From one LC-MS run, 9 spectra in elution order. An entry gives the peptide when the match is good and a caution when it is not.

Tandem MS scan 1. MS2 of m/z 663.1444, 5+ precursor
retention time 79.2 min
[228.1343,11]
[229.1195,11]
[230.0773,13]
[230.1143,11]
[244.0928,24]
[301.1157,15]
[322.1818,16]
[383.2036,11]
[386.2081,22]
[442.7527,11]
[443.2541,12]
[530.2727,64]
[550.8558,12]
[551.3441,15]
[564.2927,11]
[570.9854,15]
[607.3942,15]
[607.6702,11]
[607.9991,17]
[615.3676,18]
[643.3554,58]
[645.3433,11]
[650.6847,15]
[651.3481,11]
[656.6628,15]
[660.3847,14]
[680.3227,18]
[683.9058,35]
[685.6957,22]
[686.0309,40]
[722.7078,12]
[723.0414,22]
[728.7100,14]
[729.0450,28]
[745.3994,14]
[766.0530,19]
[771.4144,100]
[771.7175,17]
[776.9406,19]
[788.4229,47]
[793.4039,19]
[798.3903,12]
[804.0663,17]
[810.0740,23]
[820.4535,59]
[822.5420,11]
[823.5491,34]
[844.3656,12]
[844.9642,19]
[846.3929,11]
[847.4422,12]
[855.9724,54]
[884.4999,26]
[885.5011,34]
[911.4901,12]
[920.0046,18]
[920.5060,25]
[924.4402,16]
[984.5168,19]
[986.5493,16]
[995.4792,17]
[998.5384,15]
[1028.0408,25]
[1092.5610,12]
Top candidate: RPEFLQLNEESEQASADHEVRPILIPHR isolated at M+1
ID confidence: very strong
Ions assigned: 228.1343 is internal-LN, 229.1195 is internal-EV, 230.1143 is internal-ASA, 244.0928 is internal-NE, 322.1818 is b5(2+), 383.2036 is b3, 386.2081 is b6(2+), 442.7527 is b7(2+), 443.2541 is b7(2+) isotope, 530.2727 is b4, 550.8558 is y9(2+), 564.2927 is b9(2+), 570.9854 is y15(3+), 643.3554 is b5, 683.9058 is y11(2+), 685.6957 is y18(3+), 686.0309 is y18(3+) isotope, 728.7100 is y19(3+), 729.0450 is y19(3+) isotope, 771.4144 is b6, 771.7175 is y20(3+), 776.9406 is y13(2+), 820.4535 is y14(2+), 855.9724 is y15(2+), 884.4999 is b7, 885.5011 is b7 isotope, 911.4901 is y16-NH3(2+), 920.0046 is y16(2+), 920.5060 is y16(2+) isotope, 984.5168 is y17(2+), 998.5384 is b8, 1028.0408 is y18(2+), 1092.5610 is y19(2+)

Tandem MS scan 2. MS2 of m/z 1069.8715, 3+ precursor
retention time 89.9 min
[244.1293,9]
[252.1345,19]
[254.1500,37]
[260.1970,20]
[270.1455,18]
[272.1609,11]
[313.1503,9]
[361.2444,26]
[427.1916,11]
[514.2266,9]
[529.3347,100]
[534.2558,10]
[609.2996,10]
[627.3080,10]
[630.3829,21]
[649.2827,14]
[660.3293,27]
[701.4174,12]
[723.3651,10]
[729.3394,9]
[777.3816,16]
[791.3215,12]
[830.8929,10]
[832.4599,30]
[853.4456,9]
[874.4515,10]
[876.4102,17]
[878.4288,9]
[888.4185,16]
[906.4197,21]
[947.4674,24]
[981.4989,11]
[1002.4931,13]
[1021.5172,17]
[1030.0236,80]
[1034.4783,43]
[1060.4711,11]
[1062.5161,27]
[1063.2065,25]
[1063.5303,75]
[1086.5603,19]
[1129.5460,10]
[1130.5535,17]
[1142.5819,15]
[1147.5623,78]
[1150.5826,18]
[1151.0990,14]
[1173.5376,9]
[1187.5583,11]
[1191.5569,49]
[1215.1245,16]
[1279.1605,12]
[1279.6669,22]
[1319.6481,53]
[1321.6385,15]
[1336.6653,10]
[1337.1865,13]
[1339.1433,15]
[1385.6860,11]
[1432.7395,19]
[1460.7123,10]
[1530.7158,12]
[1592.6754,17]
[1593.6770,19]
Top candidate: ISAFDDKEQLPSQNSLIKEDDMATPATLK isolated at M+2
ID confidence: very strong
Ions assigned: 244.1293 is internal-DK, 252.1345 is internal-ATP-H2O, 254.1500 is b3-H2O, 260.1970 is y2, 270.1455 is internal-ATP, 272.1609 is b3, 313.1503 is internal-PSQ, 361.2444 is y3, 427.1916 is internal-PSQN, 514.2266 is internal-PSQNS, 529.3347 is y5, 534.2558 is b5, 627.3080 is internal-PSQNSL, 630.3829 is y6, 649.2827 is b6, 660.3293 is y12(2+), 701.4174 is y7, 777.3816 is b7, 830.8929 is b15(2+), 832.4599 is y8, 878.4288 is b16-H2O(2+), 888.4185 is b8-H2O, 906.4197 is b8, 981.4989 is y18(2+), 1002.4931 is y27(3+), 1021.5172 is y19-NH3(2+), 1030.0236 is y19(2+), 1034.4783 is b9, 1062.5161 is y10, 1063.2065 is precursor-H2O(3+), 1063.5303 is precursor-NH3(3+), 1086.5603 is y20(2+), 1129.5460 is b10-H2O, 1130.5535 is b10-H2O isotope, 1147.5623 is b10, 1150.5826 is y21(2+), 1173.5376 is y11-H2O, 1191.5569 is y11, 1215.1245 is y22(2+), 1279.1605 is y23(2+), 1279.6669 is y23(2+) isotope, 1319.6481 is y12, 1336.6653 is y24(2+), 1339.1433 is b24(2+), 1385.6860 is y25-NH3(2+), 1432.7395 is y13

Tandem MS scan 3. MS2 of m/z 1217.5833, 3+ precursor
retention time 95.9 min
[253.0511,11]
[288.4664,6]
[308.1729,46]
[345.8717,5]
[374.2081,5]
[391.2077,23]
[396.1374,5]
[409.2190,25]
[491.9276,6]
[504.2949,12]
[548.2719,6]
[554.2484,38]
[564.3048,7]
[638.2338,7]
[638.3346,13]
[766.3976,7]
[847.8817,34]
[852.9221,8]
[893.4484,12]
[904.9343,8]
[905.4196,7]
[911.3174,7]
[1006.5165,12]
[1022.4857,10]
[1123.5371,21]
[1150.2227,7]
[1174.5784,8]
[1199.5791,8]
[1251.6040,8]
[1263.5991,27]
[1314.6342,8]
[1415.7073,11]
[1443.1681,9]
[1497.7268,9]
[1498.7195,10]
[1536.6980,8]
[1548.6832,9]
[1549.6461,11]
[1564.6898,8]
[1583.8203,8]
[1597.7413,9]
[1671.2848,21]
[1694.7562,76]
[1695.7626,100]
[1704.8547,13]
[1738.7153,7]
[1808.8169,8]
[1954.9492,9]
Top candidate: GHLTIDQGAETPIYC[Carbamidomethyl]ALLPEGC[Carbamidomethyl]GHSGEFFSQKK isolated at M+3
ID confidence: weak
Ions assigned: 308.1729 is b3, 374.2081 is internal-PIY, 391.2077 is b4-H2O, 409.2190 is b4, 504.2949 is b5-H2O, 638.2338 is internal-PEGC[Carbamidomethyl]GH, 847.8817 is y15(2+), 893.4484 is b9, 1022.4857 is b10, 1123.5371 is b11, 1251.6040 is y11, 1694.7562 is y15, 1695.7626 is y15 isotope

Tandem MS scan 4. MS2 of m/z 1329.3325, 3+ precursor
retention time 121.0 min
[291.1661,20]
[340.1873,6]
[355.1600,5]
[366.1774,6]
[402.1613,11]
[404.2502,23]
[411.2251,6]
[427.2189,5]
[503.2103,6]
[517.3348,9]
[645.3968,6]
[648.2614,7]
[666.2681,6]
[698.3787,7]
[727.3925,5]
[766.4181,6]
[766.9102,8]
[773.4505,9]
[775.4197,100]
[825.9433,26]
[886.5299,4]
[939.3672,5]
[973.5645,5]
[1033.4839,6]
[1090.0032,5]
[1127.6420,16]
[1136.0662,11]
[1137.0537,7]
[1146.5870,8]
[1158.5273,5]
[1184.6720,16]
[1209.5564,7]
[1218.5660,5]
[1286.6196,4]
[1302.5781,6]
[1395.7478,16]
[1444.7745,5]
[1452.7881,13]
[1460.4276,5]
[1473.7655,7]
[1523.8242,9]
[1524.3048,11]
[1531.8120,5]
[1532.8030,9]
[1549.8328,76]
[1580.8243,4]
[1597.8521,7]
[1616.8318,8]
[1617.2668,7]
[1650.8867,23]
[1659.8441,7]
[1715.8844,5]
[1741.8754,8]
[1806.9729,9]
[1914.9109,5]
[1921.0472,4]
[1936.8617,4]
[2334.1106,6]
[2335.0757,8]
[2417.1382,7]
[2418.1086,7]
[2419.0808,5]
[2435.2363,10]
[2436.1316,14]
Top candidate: TQGDTYSADTGPLYDHTIQ[Deamidated]LGVTPGPNGPGSIQQILSGK isolated at M+1
ID confidence: moderate
Next best: TQGDTYSADTGPLYDHTIQLGVTPGPNGPGSIQQILSGK isolated at M+2 - very weak
Ions assigned for the leading candidate: 291.1661 is y3, 366.1774 is internal-PGPN, 402.1613 is b4, 404.2502 is y4, 503.2103 is b5, 517.3348 is y5, 645.3968 is y6, 648.2614 is b6-H2O, 666.2681 is b6, 698.3787 is y14(2+), 766.4181 is y16-H2O(2+), 766.9102 is y16-NH3(2+), 773.4505 is y7, 775.4197 is y16(2+), 825.9433 is y17(2+), 886.5299 is y8, 939.3672 is b9, 973.5645 is y9, 1090.0032 is b20(2+), 1127.6420 is y11, 1184.6720 is y12, 1209.5564 is b23-H2O(2+), 1218.5660 is b23(2+), 1395.7478 is y14, 1444.7745 is y28(2+), 1452.7881 is y15, 1531.8120 is y16-H2O, 1532.8030 is y16-NH3, 1549.8328 is y16, 1616.8318 is y32(2+), 1650.8867 is y17, 1741.8754 is y34(2+), 1806.9729 is y19, 1936.8617 is b18, 2335.0757 is b22, 2418.1086 is b23-H2O, 2419.0808 is b23-NH3, 2436.1316 is b23

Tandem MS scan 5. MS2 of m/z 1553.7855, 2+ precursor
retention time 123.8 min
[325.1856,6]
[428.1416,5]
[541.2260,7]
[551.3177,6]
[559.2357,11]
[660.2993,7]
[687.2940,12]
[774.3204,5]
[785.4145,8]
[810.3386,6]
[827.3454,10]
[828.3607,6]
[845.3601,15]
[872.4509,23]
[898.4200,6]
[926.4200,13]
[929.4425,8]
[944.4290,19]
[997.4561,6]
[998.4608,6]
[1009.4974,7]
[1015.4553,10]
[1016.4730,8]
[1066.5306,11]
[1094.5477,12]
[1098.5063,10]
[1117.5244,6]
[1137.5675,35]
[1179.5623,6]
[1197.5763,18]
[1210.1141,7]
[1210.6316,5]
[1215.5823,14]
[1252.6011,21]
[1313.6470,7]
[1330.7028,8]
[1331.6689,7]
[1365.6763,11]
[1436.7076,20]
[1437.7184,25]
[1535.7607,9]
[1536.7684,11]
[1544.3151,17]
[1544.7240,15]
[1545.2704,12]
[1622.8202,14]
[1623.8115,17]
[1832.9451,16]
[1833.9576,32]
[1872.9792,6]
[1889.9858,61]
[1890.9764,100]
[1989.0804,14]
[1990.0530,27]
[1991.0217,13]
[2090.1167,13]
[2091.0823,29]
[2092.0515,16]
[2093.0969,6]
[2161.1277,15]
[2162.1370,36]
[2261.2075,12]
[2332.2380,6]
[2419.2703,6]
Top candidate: GSEGDLQSAVATVGPISVAIDAGHSSFQLYK isolated at M+2
ID confidence: very strong
Ions assigned: 428.1416 is b5-H2O, 541.2260 is b6-H2O, 551.3177 is y4, 559.2357 is b6, 687.2940 is b7, 774.3204 is b8, 785.4145 is y6, 827.3454 is b9-H2O, 845.3601 is b9, 872.4509 is y7, 926.4200 is b10-H2O, 944.4290 is b10, 997.4561 is b11-H2O, 998.4608 is b11-H2O isotope, 1009.4974 is y8, 1015.4553 is b11, 1066.5306 is y9, 1098.5063 is b12-H2O, 1137.5675 is y10, 1197.5763 is b13-H2O, 1215.5823 is b13, 1252.6011 is y11, 1365.6763 is y12, 1436.7076 is y13, 1437.7184 is y13 isotope, 1535.7607 is y14, 1536.7684 is y14 isotope, 1622.8202 is y15, 1623.8115 is y15 isotope, 1832.9451 is y17, 1833.9576 is y17 isotope, 1872.9792 is y18-NH3, 1889.9858 is y18, 1890.9764 is y18 isotope, 2090.1167 is y20, 2161.1277 is y21, 2162.1370 is y21 isotope

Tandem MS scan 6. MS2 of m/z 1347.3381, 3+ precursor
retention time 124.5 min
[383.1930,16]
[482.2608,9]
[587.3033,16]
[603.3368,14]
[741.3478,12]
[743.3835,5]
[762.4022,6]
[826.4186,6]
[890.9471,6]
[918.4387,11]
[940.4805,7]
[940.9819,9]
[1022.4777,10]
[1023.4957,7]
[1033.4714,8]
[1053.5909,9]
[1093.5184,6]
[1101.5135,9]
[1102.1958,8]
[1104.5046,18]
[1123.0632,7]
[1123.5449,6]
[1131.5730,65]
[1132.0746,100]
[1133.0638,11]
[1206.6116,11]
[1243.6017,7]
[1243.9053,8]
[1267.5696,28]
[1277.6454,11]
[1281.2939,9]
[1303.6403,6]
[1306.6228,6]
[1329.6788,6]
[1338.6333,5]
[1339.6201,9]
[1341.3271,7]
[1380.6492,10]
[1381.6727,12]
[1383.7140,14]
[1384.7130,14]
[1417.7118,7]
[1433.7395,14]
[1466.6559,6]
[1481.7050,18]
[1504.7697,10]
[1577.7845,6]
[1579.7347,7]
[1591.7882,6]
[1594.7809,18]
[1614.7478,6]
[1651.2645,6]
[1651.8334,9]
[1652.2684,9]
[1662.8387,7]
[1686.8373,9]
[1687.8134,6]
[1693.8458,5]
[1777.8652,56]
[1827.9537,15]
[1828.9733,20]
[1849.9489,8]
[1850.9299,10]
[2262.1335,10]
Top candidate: VVIC[Carbamidomethyl]GGGNGAHALAGVASADPGIDVSVLTLYADEADRWNK isolated at M+1
ID confidence: very strong
Ions assigned: 383.1930 is internal-DPGI, 482.2608 is internal-PGIDV, 603.3368 is y4, 741.3478 is y12(2+), 890.9471 is y15(2+), 918.4387 is y7, 940.4805 is y16(2+), 940.9819 is y16(2+) isotope, 1022.4777 is b11, 1033.4714 is y8, 1093.5184 is b12, 1104.5046 is y9, 1123.0632 is y20-NH3(2+), 1131.5730 is y20(2+), 1132.0746 is y20(2+) isotope, 1206.6116 is b13, 1267.5696 is y10, 1277.6454 is b14, 1303.6403 is y24(2+), 1341.3271 is precursor-NH3(3+), 1380.6492 is y11, 1381.6727 is y26(2+), 1433.7395 is b16, 1481.7050 is y12, 1504.7697 is b17, 1577.7845 is y30(2+), 1591.7882 is b18, 1594.7809 is y13, 1662.8387 is b19, 1693.8458 is y14, 1777.8652 is b20, 2262.1335 is y20

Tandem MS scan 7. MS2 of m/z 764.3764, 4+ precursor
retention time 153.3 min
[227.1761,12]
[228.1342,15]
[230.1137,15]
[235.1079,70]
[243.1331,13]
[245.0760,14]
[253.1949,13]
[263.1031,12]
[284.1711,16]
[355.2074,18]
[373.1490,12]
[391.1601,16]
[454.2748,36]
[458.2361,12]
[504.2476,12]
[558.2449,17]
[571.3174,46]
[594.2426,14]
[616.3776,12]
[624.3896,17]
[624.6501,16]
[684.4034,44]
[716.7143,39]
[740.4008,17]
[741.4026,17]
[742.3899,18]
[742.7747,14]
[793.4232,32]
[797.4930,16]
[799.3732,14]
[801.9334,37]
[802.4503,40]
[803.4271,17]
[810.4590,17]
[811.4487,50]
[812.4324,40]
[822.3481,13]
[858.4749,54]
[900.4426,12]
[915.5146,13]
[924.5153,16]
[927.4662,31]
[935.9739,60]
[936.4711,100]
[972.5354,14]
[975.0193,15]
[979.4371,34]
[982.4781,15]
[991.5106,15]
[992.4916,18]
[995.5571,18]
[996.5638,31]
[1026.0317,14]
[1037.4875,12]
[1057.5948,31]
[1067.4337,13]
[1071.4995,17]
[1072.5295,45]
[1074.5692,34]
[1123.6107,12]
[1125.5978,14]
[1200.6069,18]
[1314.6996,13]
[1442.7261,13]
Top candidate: SFSSIFDVATQPTTEELQDFWAVVAHK isolated at M+1
ID confidence: strong
Next best: SFSSIFDVATQ[Deamidated]PTTEELQDFWAVVAHK - very weak
Ions assigned for the leading candidate: 235.1079 is b2, 284.1711 is y2, 355.2074 is y3, 391.1601 is b4-H2O, 454.2748 is y4, 504.2476 is b5-H2O, 624.3896 is y6, 793.4232 is y7-NH3, 810.4590 is y7, 927.4662 is y16-NH3(2+), 935.9739 is y16(2+), 936.4711 is y16(2+) isotope, 1037.4875 is b10-H2O, 1200.6069 is y10, 1442.7261 is y12

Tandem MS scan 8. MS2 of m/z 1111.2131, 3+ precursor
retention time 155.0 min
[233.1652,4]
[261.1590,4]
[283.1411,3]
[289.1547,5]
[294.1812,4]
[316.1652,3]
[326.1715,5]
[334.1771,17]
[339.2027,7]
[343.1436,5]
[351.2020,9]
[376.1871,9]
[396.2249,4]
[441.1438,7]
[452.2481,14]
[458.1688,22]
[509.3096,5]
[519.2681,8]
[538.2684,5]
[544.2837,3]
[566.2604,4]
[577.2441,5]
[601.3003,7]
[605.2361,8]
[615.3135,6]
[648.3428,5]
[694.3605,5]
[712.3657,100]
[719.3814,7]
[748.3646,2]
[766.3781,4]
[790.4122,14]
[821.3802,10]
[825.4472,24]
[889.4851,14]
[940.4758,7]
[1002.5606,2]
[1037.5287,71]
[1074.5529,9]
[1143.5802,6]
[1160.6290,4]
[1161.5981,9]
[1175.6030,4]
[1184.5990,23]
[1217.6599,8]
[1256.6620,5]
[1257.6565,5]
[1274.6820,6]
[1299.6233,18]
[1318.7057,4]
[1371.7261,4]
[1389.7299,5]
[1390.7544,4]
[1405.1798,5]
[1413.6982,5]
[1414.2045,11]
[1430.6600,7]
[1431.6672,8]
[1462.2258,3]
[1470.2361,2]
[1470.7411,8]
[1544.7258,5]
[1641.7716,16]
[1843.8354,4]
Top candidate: SVFLDGFGPLQIGGVSNPNMDFPDIPYTGFK isolated at M+2
ID confidence: strong
Next best: SVFLDGFGPLQIGGVSN[Deamidated]PNMDFPDIPYTGFK isolated at M+1 - very weak
Ions assigned for the leading candidate: 233.1652 is internal-FL-CO, 261.1590 is internal-FL, 294.1812 is y2, 316.1652 is b3-H2O, 326.1715 is internal-PDI, 334.1771 is b3, 339.2027 is internal-PLQ, 343.1436 is internal-PNM, 351.2020 is y3, 376.1871 is internal-FLD, 396.2249 is internal-GPLQ, 452.2481 is y4, 458.1688 is internal-PNMD, 509.3096 is internal-PLQIG, 519.2681 is y9(2+), 544.2837 is b5-H2O, 566.2604 is internal-PYTGF, 601.3003 is b6-H2O, 605.2361 is internal-PNMDF, 615.3135 is y5, 694.3605 is y6-H2O, 712.3657 is y6, 748.3646 is b7-H2O, 766.3781 is b7, 821.3802 is y14(2+), 825.4472 is y7, 940.4758 is y8, 1037.5287 is y9, 1143.5802 is b11-H2O, 1161.5981 is b11, 1184.5990 is y10, 1256.6620 is b12-H2O, 1257.6565 is b12-NH3, 1274.6820 is b12, 1299.6233 is y11, 1430.6600 is y12, 1431.6672 is y12 isotope, 1470.7411 is b15-NH3, 1544.7258 is y13, 1641.7716 is y14

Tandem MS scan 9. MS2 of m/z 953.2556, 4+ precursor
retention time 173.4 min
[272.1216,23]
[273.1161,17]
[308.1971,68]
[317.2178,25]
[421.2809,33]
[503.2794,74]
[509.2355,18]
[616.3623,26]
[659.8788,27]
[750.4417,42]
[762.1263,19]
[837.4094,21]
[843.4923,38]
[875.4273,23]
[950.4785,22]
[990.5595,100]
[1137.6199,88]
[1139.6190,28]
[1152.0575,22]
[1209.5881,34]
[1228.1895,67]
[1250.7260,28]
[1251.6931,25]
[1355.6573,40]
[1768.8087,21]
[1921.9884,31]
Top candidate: SEPGPANIANASVFPPILISEPTQ[Deamidated]QLFFNLLGEGLK
ID confidence: weak
Next best: SEPGPANIANASVFPPILISEPTQQ[Deamidated]LFFNLLGEGLK - weak
Ions assigned for the leading candidate: 308.1971 is internal-PPI, 317.2178 is y3, 421.2809 is internal-PPIL, 503.2794 is y5, 616.3623 is y6, 837.4094 is b9, 843.4923 is y8, 990.5595 is y9, 1137.6199 is y10, 1355.6573 is b14, 1921.9884 is y17

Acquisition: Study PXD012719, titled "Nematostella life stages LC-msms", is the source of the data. Species: Nematostella vectensis. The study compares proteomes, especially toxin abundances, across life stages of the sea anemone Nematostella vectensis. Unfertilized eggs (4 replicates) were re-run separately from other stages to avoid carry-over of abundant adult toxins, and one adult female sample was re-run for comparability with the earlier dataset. Proteolysis: trypsin. The instrument in this experiment was Q Exactive; ions were fragmented by HCD.